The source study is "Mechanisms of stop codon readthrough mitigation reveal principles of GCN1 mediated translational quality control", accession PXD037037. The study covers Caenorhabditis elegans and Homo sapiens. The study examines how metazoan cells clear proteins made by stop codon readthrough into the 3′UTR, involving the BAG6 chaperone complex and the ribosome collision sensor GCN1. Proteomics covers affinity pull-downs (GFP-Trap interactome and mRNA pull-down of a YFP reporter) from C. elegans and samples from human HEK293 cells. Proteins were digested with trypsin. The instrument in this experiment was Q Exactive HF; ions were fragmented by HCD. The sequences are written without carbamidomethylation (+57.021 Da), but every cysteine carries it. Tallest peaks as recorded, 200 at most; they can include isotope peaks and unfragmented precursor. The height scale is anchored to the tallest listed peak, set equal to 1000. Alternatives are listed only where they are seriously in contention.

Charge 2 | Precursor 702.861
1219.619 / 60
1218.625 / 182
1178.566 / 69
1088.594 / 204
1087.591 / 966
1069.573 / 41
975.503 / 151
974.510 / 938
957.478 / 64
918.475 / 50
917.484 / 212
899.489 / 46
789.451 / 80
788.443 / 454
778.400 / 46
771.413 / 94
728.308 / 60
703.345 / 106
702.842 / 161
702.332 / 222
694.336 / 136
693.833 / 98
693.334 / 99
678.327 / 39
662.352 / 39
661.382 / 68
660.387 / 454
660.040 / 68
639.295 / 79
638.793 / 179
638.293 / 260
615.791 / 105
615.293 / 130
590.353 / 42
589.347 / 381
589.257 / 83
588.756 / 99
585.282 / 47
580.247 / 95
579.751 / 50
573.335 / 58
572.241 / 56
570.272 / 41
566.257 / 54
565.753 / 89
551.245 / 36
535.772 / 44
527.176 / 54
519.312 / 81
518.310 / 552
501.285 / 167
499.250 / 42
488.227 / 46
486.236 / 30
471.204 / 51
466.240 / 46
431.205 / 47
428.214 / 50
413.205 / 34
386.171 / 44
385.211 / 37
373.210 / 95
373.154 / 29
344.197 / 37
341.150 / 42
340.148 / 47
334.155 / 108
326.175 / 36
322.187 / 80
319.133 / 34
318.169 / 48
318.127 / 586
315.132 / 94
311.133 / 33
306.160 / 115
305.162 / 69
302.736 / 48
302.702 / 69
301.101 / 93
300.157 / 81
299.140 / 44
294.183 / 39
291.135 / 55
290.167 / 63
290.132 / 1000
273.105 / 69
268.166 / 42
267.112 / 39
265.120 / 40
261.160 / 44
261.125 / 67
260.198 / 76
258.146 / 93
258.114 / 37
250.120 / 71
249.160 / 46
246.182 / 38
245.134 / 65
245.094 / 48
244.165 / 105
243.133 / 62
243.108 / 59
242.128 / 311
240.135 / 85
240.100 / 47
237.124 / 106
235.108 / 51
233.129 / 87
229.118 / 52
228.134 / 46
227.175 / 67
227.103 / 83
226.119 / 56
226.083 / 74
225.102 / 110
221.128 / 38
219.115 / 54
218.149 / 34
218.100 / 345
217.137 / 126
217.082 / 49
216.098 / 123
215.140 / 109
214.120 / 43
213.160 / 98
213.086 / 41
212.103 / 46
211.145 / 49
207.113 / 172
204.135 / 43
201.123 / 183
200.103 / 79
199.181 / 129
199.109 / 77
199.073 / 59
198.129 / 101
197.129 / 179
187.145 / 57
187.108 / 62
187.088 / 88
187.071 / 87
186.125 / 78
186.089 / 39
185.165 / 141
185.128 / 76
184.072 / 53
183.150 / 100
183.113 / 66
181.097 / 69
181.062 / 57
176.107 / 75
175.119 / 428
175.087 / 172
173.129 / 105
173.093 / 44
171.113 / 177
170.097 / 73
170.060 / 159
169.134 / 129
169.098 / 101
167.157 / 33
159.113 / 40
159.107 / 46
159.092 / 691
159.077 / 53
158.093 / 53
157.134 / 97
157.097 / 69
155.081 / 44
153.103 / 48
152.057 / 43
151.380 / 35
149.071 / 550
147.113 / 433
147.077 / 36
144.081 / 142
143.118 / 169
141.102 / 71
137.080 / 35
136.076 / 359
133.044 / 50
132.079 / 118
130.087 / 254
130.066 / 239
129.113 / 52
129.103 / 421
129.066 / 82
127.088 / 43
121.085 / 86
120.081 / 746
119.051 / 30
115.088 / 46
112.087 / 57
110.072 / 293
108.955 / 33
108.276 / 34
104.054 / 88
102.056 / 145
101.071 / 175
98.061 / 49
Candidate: WMLGEQAAPVFR, 99%
Elemental formula: C65H97N17O16S | Calculated mass: 1403.7020 Da | Explained intensity: 46% | Backbone bonds with an ion: 10 of 11 | Protein match: Coronin-7 (pod-1, K8ESK9) | Species: Caenorhabditis elegans | Observed mass: 1403.707 Da | Stretches of unproven order: P9-V10
Fragment ions: 290.132 = a2, 1087.591 = y10, 974.510 = y9, 120.081 = immonium F, 159.092 = immonium W, 318.127 = b2, 518.310 = y4, 788.443 = y7, 660.387 = y6, 175.119 = y1, 589.347 = y5, 917.484 = y8, 1088.594 = y10 iso1, 1218.625 = y11, 197.129 = PV internal, 171.113 = LG internal, 101.071 = immonium Q, 143.118 = LG-CO internal, 501.285 = y4-NH3, 102.056 = immonium E, 169.134 = PV-CO internal, 217.137 = ML-CO internal, 169.098 = AP internal, 315.132 = GEQ internal, 771.413 = y7-NH3, 104.054 = immonium M, 187.071 = GE internal, 121.085 = immonium F iso1, 240.135 = AAP internal, 300.157 = LGE internal, 519.312 = y4 iso1, 322.187 = y2, 789.451 = y7 iso1, 200.103 = QA internal, 141.102 = AP-CO internal, 305.162 = y2-NH3, 245.134 = ML internal, 957.478 = y9-NH3, 1219.619 = y11 iso1, 728.308 = b6-NH3, 112.087 = immonium R-NH3, 291.135 = a2 iso1, 159.077 = GE-CO internal, 158.093 = y1-NH3, 129.113 = immonium R, 428.214 = LGEQ internal, 590.353 = y5 iso1, 268.166 = APV internal, 1069.573 = y10-H2O, 344.197 = PVF internal, 319.133 = b2 iso1, 413.205 = b3-H2O